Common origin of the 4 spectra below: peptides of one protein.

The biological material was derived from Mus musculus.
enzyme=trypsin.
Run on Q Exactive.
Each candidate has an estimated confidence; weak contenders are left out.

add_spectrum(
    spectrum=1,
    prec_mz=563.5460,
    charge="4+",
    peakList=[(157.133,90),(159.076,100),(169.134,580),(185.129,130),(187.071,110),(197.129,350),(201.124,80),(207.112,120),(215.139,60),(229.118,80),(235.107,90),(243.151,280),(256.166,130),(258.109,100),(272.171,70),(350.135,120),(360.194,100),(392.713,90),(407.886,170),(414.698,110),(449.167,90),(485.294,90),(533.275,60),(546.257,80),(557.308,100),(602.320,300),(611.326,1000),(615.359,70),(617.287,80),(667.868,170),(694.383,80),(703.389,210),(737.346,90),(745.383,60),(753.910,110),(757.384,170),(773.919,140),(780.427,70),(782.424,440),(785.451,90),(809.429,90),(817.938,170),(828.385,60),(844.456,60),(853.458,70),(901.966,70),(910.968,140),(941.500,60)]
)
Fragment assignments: y2 (272.171), y4 (485.294), y4^2 (243.151), y11^2 (611.326), y11^3 (407.886), y12^2 (667.868), y13^2 (703.389), y14^2 (753.910), y15^2 (782.424), y16^2 (817.938), y17^2 (853.458), y18^2 (910.968), b2 (197.129), b3 (360.194), b5 (546.257), b6 (617.287), y11-H2O^2 (602.320), y13-H2O^2 (694.383), y15-NH3^2 (773.919), y16-NH3^2 (809.429), y17-H2O^2 (844.456), y18-H2O^2 (901.966), b9-H2O (828.385), a2 (169.134), int. AL-CO (157.133), int. GT (159.076), int. AL (185.129), int. AD (187.071), int. YA-CO (207.112), int. YA (235.107), int. ADA (258.109), int. YAD (350.135)
Leading candidate: PVYADAAGTALPAARPEDGRPR (near certain, 99%)

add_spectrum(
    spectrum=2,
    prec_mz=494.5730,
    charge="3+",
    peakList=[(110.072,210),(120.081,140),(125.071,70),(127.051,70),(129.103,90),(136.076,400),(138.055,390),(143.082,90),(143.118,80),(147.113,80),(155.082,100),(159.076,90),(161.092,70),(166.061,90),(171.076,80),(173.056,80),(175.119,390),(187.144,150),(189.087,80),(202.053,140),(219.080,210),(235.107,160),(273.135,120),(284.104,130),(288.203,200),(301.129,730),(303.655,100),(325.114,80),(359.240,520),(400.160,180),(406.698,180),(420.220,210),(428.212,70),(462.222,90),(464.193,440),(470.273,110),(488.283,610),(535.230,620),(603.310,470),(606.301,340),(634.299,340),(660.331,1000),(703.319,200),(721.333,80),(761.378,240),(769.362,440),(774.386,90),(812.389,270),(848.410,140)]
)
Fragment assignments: y1 (175.119), y2 (288.203), y3 (359.240), y4 (488.283), y5 (603.310), y6 (660.331), y7 (761.378), y8 (848.410), b2 (301.129), b3 (464.193), b4 (535.230), b5 (634.299), b6 (721.333), y4-H2O (470.273), b6-H2O (703.319), a2 (273.135), a5 (606.301), int. TG (159.076), int. ST-CO (161.092), int. ST-H2O (171.076), int. GD (173.056), int. ST (189.087), int. YA (235.107), imm. H (110.072), imm. Y (136.076)
Leading candidate: YHYAVSTGDEALR (near certain, 99%)

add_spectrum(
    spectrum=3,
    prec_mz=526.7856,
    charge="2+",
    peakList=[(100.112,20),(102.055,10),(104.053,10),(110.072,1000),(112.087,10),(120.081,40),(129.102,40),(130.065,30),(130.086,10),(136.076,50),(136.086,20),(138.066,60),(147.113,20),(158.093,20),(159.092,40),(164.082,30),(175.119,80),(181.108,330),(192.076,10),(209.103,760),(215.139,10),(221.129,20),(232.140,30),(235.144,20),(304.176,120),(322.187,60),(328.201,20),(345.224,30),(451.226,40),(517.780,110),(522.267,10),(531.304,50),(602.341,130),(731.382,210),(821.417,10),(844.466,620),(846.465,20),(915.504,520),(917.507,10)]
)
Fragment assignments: y1 (175.119), y2 (232.140), y3 (345.224), y4 (531.304), y5 (602.341), y6 (731.382), y7 (844.466), y8 (915.504), b2 (209.103), b3 (322.187), b4 (451.226), b5 (522.267), y1-NH3 (158.093), y3-NH3 (328.201), b3-H2O (304.176), a2 (181.108), parent-H2O^2 (517.780), imm. E (102.055), imm. H (110.072), imm. R-NH3 (112.087), imm. W (159.092)
Leading candidate: HALEAWLGR (near certain, 99%)

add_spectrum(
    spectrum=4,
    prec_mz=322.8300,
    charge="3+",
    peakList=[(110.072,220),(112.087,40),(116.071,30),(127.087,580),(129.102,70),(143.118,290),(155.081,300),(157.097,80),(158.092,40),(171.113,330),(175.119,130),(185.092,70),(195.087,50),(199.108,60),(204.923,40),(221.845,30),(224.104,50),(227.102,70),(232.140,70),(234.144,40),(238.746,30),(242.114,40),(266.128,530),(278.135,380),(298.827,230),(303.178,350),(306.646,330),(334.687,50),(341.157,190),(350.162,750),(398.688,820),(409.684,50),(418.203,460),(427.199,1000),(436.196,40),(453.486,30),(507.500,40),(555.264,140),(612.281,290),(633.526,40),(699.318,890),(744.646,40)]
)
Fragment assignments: y1 (175.119), y2 (232.140), y3 (303.178), y4 (418.203), y5 (555.264), y5^2 (278.135), y6 (612.281), y6^2 (306.646), y7 (699.318), y7^2 (350.162), y8^2 (398.688), y8^3 (266.128), y9^2 (427.199), b2 (171.113), y1-NH3 (158.092), y7-H2O^2 (341.157), a2 (143.118), int. GP-CO (127.087), int. GP (155.081), int. PS-CO (157.097), int. PS (185.092), int. GH (195.087), int. GPS-H2O (224.104), int. GPS (242.114), imm. H (110.072), imm. R-NH3 (112.087)
Leading candidate: LGPSGHDAGR (near certain, 99%)

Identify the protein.
BTB/POZ domain-containing protein 17 (Btbd17, Q9DB72).

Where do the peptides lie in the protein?
YHYAVSTGDEALR (173-185), HALEAWLGR (232-240), LGPSGHDAGR (343-352), PVYADAAGTALPAARPEDGRPR (371-392).

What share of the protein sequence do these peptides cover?
The peptides cover 54 of the 478 residues, i.e. 11%.